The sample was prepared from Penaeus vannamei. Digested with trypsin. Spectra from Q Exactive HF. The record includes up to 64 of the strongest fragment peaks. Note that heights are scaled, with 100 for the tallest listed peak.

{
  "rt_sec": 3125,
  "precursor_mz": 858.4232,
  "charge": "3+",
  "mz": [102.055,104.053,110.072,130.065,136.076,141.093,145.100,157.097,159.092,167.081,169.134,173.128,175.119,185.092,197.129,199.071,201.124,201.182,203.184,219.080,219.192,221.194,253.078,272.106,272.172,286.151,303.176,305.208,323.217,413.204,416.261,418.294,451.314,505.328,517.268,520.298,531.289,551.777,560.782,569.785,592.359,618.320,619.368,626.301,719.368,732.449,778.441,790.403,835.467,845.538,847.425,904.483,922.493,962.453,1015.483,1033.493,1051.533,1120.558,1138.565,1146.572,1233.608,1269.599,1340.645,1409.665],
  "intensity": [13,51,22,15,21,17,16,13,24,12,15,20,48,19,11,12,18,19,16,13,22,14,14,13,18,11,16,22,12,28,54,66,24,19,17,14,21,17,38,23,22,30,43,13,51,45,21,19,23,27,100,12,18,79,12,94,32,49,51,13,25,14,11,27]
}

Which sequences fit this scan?
#1 [iTRAQ8plex]-LSSWGSESMASLADGATSDIQR (prob. 0.99)

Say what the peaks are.
175.119 is y1, 303.176 is y2, 416.261 is y3, 531.289 is y4, 618.320 is y5, 719.368 is y6, 790.403 is y7, 847.425 is y8, 962.453 is y9, 1033.493 is y10, 1146.572 is y11, 1233.608 is y12, 418.294 is b1, 505.328 is b2, 592.359 is b3, 778.441 is b4, 835.467 is b5, 922.493 is b6, 1051.533 is b7, 1138.565 is b8, 1269.599 is b9, 1340.645 is b10, 286.151 is y2-NH3, 1015.483 is y10-H2O, 904.483 is b6-H2O, 1120.558 is b8-H2O, 1409.665 is b11-H2O, 173.128 is internal SL-CO, 201.124 is internal SL, 219.080 is internal SM, 102.055 is immonium E, 104.053 is immonium M, 159.092 is immonium W

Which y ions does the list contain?
y1, y2, y3, y4, y5, y6, y7, y8, y9, y10, y11 and y12.